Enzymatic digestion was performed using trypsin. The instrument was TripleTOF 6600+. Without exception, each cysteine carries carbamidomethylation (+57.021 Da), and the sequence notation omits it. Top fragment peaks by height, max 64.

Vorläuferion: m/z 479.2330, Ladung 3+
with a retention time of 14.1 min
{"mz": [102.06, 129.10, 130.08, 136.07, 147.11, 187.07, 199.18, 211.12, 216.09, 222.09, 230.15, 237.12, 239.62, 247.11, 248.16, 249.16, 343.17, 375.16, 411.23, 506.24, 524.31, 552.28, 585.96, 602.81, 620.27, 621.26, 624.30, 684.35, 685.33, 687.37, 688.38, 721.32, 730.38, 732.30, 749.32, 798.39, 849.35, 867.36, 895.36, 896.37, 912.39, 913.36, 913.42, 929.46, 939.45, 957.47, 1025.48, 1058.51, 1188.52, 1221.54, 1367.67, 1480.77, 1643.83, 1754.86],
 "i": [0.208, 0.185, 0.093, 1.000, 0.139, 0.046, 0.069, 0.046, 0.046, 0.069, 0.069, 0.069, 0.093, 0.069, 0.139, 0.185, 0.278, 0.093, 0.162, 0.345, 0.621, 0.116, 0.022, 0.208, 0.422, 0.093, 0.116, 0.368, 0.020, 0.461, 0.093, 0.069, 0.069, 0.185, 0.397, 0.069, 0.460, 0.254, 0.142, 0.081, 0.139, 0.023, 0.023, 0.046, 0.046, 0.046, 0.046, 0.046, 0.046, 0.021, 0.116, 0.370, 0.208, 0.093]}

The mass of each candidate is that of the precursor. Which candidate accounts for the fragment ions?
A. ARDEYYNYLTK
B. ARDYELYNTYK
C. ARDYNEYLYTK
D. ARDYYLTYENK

C; ARDYNEYLYTK.

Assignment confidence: almost certain, 99%
Fragment annotation: y1 = 147.11, y2 = 248.16, y3 = 411.23, y4 = 524.31, y5 = 687.37, b3 = 343.17, b4 = 506.24, b5 = 620.27, b6 = 749.32, b6^2+ = 375.16, b7 = 912.39, b8 = 1025.48, b9 = 1188.52, y1-17 = 130.08, y2-18 = 230.15, y6-18 = 798.39, y7-17 = 913.42, b2-17 = 211.12, b6-17 = 732.30, b7-17 = 895.36, imm. E = 102.06, imm. Y = 136.07